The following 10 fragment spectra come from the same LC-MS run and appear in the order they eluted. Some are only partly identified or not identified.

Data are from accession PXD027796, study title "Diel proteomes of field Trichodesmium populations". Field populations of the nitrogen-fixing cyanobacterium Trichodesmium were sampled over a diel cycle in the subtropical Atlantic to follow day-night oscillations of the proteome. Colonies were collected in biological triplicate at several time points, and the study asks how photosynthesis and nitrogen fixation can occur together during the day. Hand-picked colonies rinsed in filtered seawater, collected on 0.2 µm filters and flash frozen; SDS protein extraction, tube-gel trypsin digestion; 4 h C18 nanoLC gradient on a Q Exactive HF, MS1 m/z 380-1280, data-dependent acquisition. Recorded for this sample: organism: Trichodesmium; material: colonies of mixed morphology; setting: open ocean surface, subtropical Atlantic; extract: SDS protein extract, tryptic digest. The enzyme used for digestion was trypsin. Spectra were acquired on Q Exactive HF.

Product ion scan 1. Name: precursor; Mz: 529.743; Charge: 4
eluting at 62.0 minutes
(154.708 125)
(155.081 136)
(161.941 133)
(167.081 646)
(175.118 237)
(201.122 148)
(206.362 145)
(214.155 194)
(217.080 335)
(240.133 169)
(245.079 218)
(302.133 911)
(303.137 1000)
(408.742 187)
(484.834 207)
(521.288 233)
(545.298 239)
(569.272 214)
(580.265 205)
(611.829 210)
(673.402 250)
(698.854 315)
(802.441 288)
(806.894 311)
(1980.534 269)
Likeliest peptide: no peptide assigned

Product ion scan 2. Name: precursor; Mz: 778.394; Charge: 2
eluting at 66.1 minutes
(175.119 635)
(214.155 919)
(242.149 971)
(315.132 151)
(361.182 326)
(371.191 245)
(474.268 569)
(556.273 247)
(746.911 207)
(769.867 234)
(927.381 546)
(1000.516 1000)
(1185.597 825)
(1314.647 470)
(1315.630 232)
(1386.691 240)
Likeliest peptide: (+57.02)-IAENAGQNGAVIGER (35%) / another sequence or form (65%)
Marked peaks:
175.119: y1
214.155: a2
242.149: b2
315.132: int(AEN)
361.182: y3
371.191: b3
474.268: y4
556.273: b5
1000.516: y10
1185.597: y12
1314.647: y13

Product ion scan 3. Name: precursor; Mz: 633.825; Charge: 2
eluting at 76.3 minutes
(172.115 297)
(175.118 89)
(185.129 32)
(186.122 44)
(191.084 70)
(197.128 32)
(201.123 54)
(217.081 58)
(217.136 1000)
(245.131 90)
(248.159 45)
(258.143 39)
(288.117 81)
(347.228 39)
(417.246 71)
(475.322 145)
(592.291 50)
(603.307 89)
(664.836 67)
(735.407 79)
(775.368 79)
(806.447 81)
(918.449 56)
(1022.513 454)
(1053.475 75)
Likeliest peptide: none found

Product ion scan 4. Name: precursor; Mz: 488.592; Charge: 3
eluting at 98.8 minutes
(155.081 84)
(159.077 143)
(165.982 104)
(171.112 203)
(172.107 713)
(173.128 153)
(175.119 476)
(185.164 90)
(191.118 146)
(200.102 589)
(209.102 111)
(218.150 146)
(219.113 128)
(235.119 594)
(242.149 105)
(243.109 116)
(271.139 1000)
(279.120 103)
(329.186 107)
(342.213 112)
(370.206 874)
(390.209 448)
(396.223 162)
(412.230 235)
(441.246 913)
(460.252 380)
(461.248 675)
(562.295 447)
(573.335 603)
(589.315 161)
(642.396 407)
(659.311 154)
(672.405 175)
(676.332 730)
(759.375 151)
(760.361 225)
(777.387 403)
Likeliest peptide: (+57.02)-AAAVAFVTNTASQR (75%) / another sequence or form (25%)
Marked peaks:
159.077: int(AS)
171.112: int(AV)
172.107: a2
175.119: y1
191.118: int(AF-CO)
200.102: b2
219.113: int(AF)
242.149: int(AAV)
271.139: b3
342.213: a4
370.206: b4
390.209: y3
441.246: b5
461.248: y4
562.295: y5
659.311: y6-NH3
676.332: y6
759.375: y7-H2O
760.361: y7-NH3
777.387: y7

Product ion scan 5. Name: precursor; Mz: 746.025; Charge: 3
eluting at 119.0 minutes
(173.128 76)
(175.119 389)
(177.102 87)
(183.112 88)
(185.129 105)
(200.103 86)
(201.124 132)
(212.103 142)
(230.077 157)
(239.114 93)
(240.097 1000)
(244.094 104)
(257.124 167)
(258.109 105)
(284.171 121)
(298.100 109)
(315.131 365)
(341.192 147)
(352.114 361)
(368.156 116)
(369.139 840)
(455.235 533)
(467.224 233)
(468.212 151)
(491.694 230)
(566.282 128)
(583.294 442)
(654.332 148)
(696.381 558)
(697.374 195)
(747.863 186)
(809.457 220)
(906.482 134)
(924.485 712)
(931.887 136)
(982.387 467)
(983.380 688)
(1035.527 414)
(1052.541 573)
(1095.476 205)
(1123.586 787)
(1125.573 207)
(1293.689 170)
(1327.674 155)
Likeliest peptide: unknown

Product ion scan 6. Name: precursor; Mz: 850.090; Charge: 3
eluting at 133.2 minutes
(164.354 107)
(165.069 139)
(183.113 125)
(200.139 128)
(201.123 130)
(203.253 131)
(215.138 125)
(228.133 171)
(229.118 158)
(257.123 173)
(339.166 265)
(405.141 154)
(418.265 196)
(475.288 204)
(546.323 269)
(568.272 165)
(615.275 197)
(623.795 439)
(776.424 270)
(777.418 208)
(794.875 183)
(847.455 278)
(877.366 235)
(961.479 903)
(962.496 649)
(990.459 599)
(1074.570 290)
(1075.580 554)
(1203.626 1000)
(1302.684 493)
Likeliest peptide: M(+15.99)Q(+0.98)QKQDTIQQVEINATEAGSLAK (55%) / M(+15.99)QQ(+0.98)KQDTIQQVEINATEAGSLAK (35%) / M(+15.99)QQKQ(+0.98)DTIQQVEINATEAGSLAK (5%)
Marked peaks under the best match:
200.139: y2-H2O
201.123: y2-NH3
215.138: int(TI)
228.133: int(QV)
229.118: int(VE)
257.123: int(QQ)
405.141: b3
418.265: y4
475.288: y5
546.323: y6
615.275: b10-NH3^2
623.795: b10^2
776.424: y8
847.455: y9
877.366: b7
961.479: y10
990.459: b8
1074.570: y11
1203.626: y12
1302.684: y13

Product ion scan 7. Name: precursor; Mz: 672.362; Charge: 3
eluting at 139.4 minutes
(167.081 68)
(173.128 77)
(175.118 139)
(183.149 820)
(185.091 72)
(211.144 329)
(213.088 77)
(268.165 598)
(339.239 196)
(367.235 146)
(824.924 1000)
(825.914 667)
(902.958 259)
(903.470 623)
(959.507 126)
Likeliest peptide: PIGVPSVPYRLPGSQYER (90%)
Marked peaks:
167.081: int(PS-H2O)
175.118: y1
183.149: a2
185.091: int(PS)
211.144: b2
268.165: b3
339.239: a4
367.235: b4
824.924: y14^2
902.958: y16^2
959.507: y17^2

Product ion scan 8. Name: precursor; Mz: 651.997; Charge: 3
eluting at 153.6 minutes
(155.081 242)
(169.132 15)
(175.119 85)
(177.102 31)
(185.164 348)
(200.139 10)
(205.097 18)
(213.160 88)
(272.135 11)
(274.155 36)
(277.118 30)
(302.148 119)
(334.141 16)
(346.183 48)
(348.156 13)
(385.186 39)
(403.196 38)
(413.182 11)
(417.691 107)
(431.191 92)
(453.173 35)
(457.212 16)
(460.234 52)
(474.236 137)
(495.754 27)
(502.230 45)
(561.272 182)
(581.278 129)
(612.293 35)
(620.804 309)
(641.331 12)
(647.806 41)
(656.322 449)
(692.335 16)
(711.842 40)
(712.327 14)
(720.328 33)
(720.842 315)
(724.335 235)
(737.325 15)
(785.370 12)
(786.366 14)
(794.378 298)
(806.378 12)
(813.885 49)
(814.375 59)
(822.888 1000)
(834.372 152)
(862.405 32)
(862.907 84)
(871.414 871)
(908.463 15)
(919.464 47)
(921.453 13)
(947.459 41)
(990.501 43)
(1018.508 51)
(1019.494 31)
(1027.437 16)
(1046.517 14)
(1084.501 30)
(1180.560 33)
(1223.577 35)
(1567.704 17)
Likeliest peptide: unknown

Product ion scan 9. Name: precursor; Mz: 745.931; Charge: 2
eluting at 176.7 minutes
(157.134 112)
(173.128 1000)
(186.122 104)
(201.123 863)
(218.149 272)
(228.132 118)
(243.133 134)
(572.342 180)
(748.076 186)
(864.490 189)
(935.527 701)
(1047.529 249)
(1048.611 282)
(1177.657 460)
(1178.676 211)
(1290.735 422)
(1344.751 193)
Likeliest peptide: no confident match

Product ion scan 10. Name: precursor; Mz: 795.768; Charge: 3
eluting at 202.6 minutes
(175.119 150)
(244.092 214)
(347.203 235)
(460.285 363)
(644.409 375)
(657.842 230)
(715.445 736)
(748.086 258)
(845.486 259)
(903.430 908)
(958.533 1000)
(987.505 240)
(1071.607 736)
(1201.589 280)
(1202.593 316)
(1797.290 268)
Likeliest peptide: RTPGFTGADLANLLNEAAILTAR (90%)
Marked peaks:
175.119: y1
244.092: int(NE)
347.203: y3
460.285: y4
644.409: y6
657.842: b13^2
715.445: y7
903.430: b9
958.533: y9
1071.607: y10
1201.589: b12
1202.593: b12 13C